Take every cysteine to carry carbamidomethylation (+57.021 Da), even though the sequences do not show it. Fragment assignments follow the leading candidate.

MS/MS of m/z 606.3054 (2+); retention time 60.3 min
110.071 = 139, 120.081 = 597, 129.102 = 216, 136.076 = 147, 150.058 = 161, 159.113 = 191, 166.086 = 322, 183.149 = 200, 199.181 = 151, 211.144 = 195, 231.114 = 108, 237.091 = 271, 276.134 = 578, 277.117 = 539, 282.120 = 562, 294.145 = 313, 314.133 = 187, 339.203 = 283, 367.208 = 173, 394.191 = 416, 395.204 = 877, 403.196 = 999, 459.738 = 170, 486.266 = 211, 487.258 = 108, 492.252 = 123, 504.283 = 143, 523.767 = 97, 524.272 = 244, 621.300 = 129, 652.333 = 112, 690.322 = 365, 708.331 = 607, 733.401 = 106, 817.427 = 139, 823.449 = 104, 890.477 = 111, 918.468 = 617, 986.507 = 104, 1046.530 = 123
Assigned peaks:
403.20  b8²⁺
395.20  b4
918.47  b9
708.33  b7
120.08  imm F
276.13  y2-H2O
282.12  b3
277.12  y2-NH3
394.19  b8-H2O²⁺
690.32  b7-H2O
166.09  y1
294.15  y2
339.20  int PLQ
524.27  int PESPL
183.15  int IP-CO
211.14  int IP
314.13  int PES
367.21  a4
459.74  b9²⁺
504.28  y4
110.07  imm H
621.30  b6
1046.53  b10
492.25  b5
652.33  int PESPLQ
890.48  a9
487.26  y4-NH3
523.77  b10²⁺
ID: GSHIPESPLQF
How sure: almost certain, 99%
Chemical formula: C55H82N14O17
Calculated mass: 1210.5982 Da
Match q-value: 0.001
From protein: Filamin-B (Flnb, Q80X90)
Neutral mass: 1210.596 Da
Peptide ends: one end was not made by the enzyme
Order not shown by the fragments: G1-H3

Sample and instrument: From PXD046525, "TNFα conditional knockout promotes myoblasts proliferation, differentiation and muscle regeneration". Taxonomy: Mus musculus. Sample conditions: material: primary myoblasts; genotype: floxed control (Tnf flox); time: 2 days differentiation; extract: nuclear protein fraction. Proteins were subjected to digestion with trypsin. Which instrument and fragmentation? Orbitrap Exploris 480 and HCD.